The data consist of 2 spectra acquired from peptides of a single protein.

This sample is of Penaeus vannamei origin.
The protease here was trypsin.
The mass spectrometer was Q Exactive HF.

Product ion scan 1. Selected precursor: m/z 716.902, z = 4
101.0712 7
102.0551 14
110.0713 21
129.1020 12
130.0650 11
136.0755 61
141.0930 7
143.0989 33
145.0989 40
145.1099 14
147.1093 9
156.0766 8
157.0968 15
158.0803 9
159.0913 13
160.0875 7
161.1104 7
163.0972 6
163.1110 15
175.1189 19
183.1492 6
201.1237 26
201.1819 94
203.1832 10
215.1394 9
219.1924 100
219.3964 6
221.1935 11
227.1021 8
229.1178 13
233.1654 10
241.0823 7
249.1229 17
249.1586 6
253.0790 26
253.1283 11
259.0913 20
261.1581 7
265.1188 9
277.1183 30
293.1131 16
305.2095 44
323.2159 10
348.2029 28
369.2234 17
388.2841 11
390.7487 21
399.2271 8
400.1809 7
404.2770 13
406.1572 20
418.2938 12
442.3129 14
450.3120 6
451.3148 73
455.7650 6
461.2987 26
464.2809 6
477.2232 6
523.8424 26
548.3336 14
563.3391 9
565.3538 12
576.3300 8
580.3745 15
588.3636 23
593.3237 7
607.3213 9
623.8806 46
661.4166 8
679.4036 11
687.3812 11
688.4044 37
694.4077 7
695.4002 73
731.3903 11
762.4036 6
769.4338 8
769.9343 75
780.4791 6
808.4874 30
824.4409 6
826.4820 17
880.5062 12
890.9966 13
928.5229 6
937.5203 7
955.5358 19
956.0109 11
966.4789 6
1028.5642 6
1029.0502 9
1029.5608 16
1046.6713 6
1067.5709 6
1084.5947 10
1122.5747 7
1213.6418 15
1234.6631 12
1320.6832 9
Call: FK(itraq8)DIFEEIYEAEYK(itraq8)K(itraq8)
Probability: 0.99
Competing matches: -
Explained peaks: y1 +K(itraq8) at 451.3148 | y2++ +K(itraq8) at 442.3129 | y3 +Y at 1046.6713 | y3++ at 523.8424 | y4++ +E at 588.3636 | y5++ +A at 623.8806 | y6++ +E at 688.4044 | y7++ +Y at 769.9343 | y8++ +I at 826.4820 | y9++ +E at 890.9966 | y11++ +FE at 1029.0502 | y13+++ +DI at 762.4036 | b2 +FK(itraq8) at 580.3745 | b3 +D at 695.4002 | b3++ at 348.2029 | b4 +I at 808.4874 | b6 +FE at 1084.5947 | b7 +E at 1213.6418 | b7++ at 607.3213 | y6-H2O++ at 679.4036 | b2-NH3 at 563.3391 | b6-NH3 at 1067.5709 | precursor+++ at 955.5358 | int. FEE at 406.1572 | int. K(itraq8)DI at 661.4166 | immonium E at 102.0551 | immonium Y at 136.0755 | whole tag at 305.2095 | y11++ iso1 at 1029.5608

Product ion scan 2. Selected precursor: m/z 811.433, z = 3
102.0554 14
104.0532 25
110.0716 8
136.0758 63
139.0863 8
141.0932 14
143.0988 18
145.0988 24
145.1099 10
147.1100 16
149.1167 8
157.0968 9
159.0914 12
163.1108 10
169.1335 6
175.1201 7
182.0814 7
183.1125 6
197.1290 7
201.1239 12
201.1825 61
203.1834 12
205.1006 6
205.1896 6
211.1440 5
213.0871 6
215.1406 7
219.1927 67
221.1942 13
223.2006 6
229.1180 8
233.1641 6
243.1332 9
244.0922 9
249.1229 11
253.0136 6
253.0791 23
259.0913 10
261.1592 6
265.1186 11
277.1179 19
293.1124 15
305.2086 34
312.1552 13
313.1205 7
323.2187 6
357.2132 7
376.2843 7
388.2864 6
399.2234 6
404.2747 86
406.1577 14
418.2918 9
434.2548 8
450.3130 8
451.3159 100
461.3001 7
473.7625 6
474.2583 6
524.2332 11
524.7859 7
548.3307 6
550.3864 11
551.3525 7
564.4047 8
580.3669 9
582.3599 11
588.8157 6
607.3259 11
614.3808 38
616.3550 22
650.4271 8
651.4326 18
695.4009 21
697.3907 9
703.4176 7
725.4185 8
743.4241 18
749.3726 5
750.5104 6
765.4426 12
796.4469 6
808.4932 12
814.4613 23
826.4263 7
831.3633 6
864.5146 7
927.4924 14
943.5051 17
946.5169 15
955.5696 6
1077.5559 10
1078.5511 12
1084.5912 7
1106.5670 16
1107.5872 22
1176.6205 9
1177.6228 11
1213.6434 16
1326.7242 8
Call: FK(itraq8)DIFEEIYEAEYK(itraq8)
Probability: 0.99
Competing matches: -
Explained peaks: y1 +K(itraq8) at 451.3159 | y2 +Y at 614.3808 | y3 +E at 743.4241 | y4 +A at 814.4613 | y5 +E at 943.5051 | y6 +Y at 1106.5670 | b2 +FK(itraq8) at 580.3669 | b3 +D at 695.4009 | b4 +I at 808.4932 | b5 +F at 955.5696 | b6 +E at 1084.5912 | b7 +E at 1213.6434 | b7++ at 607.3259 | b8 +I at 1326.7242 | y3-H2O at 725.4185 | y4-H2O at 796.4469 | y4-NH3++ at 399.2234 | int. FEE at 406.1577 | immonium E at 102.0554 | immonium Y at 136.0758

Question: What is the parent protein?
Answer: Isocitrate dehydrogenase [NADP] (C7M84_023456, A0A3R7SZS6).

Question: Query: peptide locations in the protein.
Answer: FKDIFEEIYEAEYK (257-270), FKDIFEEIYEAEYKK (257-271).

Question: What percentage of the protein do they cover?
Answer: 15 out of 445 residues (3%).